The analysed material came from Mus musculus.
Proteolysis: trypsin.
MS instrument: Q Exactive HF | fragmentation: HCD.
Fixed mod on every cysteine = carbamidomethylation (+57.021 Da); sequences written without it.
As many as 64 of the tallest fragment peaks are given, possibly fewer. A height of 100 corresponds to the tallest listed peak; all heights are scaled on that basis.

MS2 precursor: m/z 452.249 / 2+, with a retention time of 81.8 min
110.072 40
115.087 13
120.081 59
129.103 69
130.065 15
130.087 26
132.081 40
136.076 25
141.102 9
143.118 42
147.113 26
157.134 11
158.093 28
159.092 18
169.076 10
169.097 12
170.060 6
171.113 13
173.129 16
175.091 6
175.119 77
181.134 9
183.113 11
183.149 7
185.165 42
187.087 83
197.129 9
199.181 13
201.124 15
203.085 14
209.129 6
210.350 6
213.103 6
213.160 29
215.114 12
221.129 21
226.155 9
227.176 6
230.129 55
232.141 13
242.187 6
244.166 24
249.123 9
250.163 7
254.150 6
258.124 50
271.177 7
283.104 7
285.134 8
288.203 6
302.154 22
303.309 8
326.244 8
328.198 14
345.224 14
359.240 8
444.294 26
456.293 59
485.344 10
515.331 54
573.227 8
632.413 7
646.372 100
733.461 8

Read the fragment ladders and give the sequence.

The precursor ion at m/z 452.249 carries charge 2+, so its neutral mass is 902.483 Da.

Beginning at water plus a proton (19.018), read the y ions from the C-terminus:
y1 175.119: +156.101 = R
y2 232.141: +57.022 = G
y3 345.224: +113.083 = L/I
y4 444.294: +99.070 = V
y5 515.331: +71.037 = A
y6 646.372: +131.041 = M
MH+ minus the last y ion: 257.12 = a gap that could be A + W, or E + K, or E + Q

Together the steps give [257.12]MAVLGR, with each open stretch written as its mass. Any L could be I.

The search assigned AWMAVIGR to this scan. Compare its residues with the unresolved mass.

- AW: calculated 257.116, observed 257.12
The whole peptide comes to 902.480 Da, against 902.483 measured.

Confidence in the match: high
Ions assigned: 158.093 -> y1-NH3; 159.092 -> Imm-W; 175.119 -> y1; 215.114 -> y2-NH3; 230.129 -> a2; 232.141 -> y2; 258.124 -> b2; 302.154 -> MAV internal; 328.198 -> y3-NH3; 345.224 -> y3; 444.294 -> y4; 515.331 -> y5; 646.372 -> y6